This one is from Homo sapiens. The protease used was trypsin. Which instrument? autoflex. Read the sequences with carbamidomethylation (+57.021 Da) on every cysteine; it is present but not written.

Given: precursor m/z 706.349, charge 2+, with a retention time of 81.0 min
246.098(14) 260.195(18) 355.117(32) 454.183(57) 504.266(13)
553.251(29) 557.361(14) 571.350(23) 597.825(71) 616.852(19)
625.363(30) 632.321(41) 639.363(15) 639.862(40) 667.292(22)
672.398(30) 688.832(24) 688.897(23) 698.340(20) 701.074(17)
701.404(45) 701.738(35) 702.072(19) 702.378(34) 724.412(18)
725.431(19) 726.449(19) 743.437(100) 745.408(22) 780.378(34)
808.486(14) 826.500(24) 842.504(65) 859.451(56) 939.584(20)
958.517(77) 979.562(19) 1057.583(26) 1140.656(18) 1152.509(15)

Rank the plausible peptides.
GCHVVNIGAEDLK 0.99

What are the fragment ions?
958.52 (y_9), 597.83 (y_11(2+)), 454.18 (b_4), 859.45 (y_8), 632.32 (y_6), 780.38 (b_7), 355.12 (b_3), 553.25 (b_5), 1057.58 (y_10), 667.29 (b_6), 745.41 (y_7), 260.20 (y_2), 1152.51 (b_11), 504.27 (y_4)